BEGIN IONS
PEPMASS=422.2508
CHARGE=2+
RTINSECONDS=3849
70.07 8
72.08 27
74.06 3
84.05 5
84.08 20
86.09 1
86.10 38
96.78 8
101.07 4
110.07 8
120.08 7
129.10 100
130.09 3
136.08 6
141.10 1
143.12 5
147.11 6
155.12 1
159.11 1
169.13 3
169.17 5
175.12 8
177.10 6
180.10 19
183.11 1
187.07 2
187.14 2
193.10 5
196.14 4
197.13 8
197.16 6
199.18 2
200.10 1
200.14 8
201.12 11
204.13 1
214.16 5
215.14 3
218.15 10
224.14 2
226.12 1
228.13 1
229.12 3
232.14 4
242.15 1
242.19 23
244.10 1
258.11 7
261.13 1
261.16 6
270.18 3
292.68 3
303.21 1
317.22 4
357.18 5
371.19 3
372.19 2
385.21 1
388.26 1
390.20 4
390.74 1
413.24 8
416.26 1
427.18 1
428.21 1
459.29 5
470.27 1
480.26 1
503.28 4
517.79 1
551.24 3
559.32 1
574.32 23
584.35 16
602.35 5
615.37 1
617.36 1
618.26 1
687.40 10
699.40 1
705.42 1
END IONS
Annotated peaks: a1 129.10, L/I immonium 86.10, V immonium 72.08, a2 242.19, y6 574.32, K-NH3 immonium 84.08, y2-NH3 201.12, y2 218.15, y7 687.40, y2-H2O 200.14, precursor-H2O++ 413.24, int. DAA 258.11, y1 147.11, y5 459.29, int. DAAV 357.18, y3 317.22, y1-NH3 130.09, int. LD 229.12, int. LDAA 371.19, b2 270.18, int. DA 187.07, y4 388.26, int. AAV 242.15, b3 385.21
ID: [Carbamidomethyl]-VLDAAVAK (90%)
Modified residues: carbamidomethylation on the N-terminus
Calculated monoisotopic mass: 842.4862 Da
Bonds covered: 7 of 7
Order taken from the database: none

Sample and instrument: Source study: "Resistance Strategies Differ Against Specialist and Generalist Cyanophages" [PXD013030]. The sample: organism: Synechococcus; treatment: cyanophage infection. The peptides come from proteins digested with trypsin. Tandem mass spectra were obtained on Q Exactive by means of HCD fragmentation.